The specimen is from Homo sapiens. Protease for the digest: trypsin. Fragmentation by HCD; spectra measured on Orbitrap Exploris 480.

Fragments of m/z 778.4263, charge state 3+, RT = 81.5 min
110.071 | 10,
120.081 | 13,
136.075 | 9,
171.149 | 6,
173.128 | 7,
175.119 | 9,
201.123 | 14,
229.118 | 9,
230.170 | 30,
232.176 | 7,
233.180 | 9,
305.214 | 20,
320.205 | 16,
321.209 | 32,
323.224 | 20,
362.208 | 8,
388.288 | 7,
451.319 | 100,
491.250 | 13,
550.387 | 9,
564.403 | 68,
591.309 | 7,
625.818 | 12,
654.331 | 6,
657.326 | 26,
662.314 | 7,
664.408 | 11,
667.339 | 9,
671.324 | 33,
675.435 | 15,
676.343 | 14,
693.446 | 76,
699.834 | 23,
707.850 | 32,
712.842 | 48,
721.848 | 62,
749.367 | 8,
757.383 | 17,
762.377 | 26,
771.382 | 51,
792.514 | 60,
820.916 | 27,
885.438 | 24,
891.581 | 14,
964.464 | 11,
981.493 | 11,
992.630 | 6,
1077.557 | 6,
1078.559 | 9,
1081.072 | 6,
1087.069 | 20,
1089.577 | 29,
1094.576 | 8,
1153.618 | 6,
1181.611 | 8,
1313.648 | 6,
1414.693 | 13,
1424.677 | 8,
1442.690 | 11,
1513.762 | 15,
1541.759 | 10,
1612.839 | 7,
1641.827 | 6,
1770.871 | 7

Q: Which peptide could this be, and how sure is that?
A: [+304.2071]-FRDEELSC[+57.0215]TVVELK[+304.2071] [99%]

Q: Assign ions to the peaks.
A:
- imm. F, 120.081
- internal LS-CO, 173.128
- internal LS, 201.123
- internal VE, 229.118
- whole tag, 305.214
- b3(2+), 362.208
- y1, 451.319
- b5(2+), 491.250
- y2, 564.403
- b7(2+), 591.309
- b8-H2O(2+), 662.314
- b8(2+), 671.324
- y3-H2O, 675.435
- y3, 693.446
- b9-H2O(2+), 712.842
- b9(2+), 721.848
- b10-H2O(2+), 762.377
- b10(2+), 771.382
- y4, 792.514
- b11(2+), 820.916
- b12(2+), 885.438
- y5, 891.581
- b5-NH3, 964.464
- b5, 981.493
- y6, 992.630
- b6-NH3, 1077.557
- b6, 1094.576
- a7, 1153.618
- b7, 1181.611
- a9, 1414.693
- b9-H2O, 1424.677
- b9, 1442.690
- a10, 1513.762
- b10, 1541.759

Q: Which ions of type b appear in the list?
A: b3, b5, b6, b7, b8, b9, b10, b11 and b12.

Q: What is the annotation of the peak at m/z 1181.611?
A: Ion: b7. m/z: 1181.611. Corresponds to the first 7 residues (FRDEELS), charge 1+.

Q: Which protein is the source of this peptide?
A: Alpha-1-antichymotrypsin (SERPINA3, P01011), residues 254 to 267.